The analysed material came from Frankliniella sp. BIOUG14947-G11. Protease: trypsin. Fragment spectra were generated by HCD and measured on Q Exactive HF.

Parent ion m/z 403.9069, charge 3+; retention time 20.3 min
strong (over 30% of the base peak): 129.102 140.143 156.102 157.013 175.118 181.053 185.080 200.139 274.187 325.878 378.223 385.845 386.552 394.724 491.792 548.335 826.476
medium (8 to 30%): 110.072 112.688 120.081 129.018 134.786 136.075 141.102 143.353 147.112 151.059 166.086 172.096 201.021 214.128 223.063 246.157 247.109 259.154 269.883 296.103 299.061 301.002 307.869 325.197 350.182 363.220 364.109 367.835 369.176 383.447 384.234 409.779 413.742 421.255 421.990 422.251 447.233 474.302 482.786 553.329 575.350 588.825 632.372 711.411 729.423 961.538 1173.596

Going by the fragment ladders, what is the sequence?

At charge 3+, a precursor m/z of 403.9069 gives a neutral mass of 1208.699 Da.

Here is the y series, read from the C-terminus and starting from water plus a proton (19.018):
y1 175.118: +156.100 = R
y2 274.187: +99.069 = V
y? 474.302: +200.115 = perhaps L/I + S, or T + V (order unknown)
y? 575.350: +101.048 = T
y? 632.372: +57.022 = G
y? 729.423: +97.051 = P
y? 826.476: +97.053 = P
Between the last y ion and the whole peptide (MH+): 383.23 = a gap that this step does not resolve

Combined: {383.23}PPGT{200.115}VR. These steps give only the mass of each gap.

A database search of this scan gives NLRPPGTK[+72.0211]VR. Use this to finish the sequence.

NLR weighs 383.228, for the gap of 383.23.
K[+72.0211] weighs 200.116, for the gap of 200.115.
The whole peptide comes to 1208.699 Da, against 1208.699 measured.

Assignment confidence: 0.90
Peak identities: 175.12 is y_1, 274.19 is y_2, 474.30 is y_3, 575.35 is y_4, 632.37 is y_5, 729.42 is y_6, 826.48 is y_7, 413.74 is y_7^2, 491.79 is y_8^2, 548.34 is y_9^2, 384.23 is b_3, 711.41 is y_6-18, 482.79 is y_8-18^2, 200.14 is a_2